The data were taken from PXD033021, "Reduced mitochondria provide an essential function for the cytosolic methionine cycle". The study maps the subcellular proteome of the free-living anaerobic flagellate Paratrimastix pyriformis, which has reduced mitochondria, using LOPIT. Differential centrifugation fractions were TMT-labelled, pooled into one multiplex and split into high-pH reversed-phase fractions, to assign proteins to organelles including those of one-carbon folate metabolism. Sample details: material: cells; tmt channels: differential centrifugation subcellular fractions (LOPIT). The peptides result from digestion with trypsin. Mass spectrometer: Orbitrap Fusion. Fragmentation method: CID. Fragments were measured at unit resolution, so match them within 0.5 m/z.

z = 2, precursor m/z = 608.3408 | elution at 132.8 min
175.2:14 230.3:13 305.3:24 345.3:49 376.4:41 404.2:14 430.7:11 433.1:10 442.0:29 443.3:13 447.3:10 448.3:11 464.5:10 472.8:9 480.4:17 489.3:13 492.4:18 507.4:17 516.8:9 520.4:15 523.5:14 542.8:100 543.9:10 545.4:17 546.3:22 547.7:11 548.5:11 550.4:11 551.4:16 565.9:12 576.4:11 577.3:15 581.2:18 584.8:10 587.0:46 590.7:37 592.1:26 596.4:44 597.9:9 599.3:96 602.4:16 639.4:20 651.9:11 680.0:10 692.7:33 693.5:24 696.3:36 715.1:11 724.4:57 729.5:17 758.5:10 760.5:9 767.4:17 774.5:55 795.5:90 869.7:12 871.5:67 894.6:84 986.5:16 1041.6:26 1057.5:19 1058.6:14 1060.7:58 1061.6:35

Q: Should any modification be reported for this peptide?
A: Yes, this peptide carries a TMT 6/10/11-plex tag on the N-terminus.

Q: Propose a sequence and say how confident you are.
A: [TMT6plex]-DFFGVVFR 99%

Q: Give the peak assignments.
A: 175.2: y1 | 520.4: y4 | 577.3: y5 | 724.4: y6 | 871.5: y7 | 345.3: b1 | 492.4: b2 | 639.4: b3 | 696.3: b4 | 795.5: b5 | 894.6: b6 | 1041.6: b7 | 404.2: y3-NH3 | 599.3: prec-H2O 2+

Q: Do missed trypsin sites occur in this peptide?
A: No site was missed.

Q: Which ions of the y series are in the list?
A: y1, y4, y5, y6 and y7.

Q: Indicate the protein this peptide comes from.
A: 18S rRNA biogenesis protein (PAPYR_6717, A0ABQ8UEM5), residues 327 to 334.